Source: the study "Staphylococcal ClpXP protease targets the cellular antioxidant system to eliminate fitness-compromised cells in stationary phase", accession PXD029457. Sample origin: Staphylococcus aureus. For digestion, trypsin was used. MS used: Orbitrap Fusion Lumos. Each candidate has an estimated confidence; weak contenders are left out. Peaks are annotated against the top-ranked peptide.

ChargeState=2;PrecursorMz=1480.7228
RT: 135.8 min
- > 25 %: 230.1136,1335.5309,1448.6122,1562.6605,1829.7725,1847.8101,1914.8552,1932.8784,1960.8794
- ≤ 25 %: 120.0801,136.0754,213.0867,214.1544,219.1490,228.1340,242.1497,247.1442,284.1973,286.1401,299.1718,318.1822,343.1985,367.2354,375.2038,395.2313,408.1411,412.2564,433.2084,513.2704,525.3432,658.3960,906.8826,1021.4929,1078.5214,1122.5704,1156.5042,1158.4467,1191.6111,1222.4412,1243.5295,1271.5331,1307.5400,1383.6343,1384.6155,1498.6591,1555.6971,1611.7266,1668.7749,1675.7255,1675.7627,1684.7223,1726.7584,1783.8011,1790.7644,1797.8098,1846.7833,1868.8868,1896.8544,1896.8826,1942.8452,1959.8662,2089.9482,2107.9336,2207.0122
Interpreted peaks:
230.1136	y(2) +PN
343.1985	y(3) +L
408.1411	b(3) +YED
1222.4412	b(10)
1335.5309	b(11) +L
1448.6122	b(12) +L
1562.6605	b(13) +N
1675.7255	b(14) +L
1790.7644	b(15) +D
1847.8101	b(16) +G
1960.8794	b(17) +I
2107.9336	b(18) +F
2207.0122	b(19) +V
213.0867	y(2)-NH3
1158.4467	b(10)-CH4SO
1271.5331	b(11)-CH4SO
1384.6155	b(12)-CH4SO
1498.6591	b(13)-CH4SO
1726.7584	b(15)-CH4SO
1783.8011	b(16)-CH4SO
1829.7725	b(16)-H2O
1896.8826	b(17)-CH4SO
1942.8452	b(17)-H2O
2089.9482	b(18)-H2O
1932.8784	a(17)
214.1544	int. QI-CO
219.1490	int. FV-CO
228.1340	int. LN
242.1497	int. QI
247.1442	int. FV
284.1973	int. IGL
286.1401	int. LDG
299.1718	int. QIG
318.1822	int. GIF
375.2038	int. FVQ
412.2564	int. QIGL
433.2084	int. DGIF
120.0801	Imm-F
136.0754	Imm-Y
Likeliest peptide: YEDM(ox)NTGEEHLLNLDGIFVQIGLLPN - very strong, 98%
Modifications: oxidation on M4
Chemical formula: C131H202N32O44S
Monoisotopic mass: 2959.4273 Da
Mass error: +1.3 ppm
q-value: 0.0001
Precursor neutral mass: 2959.431 Da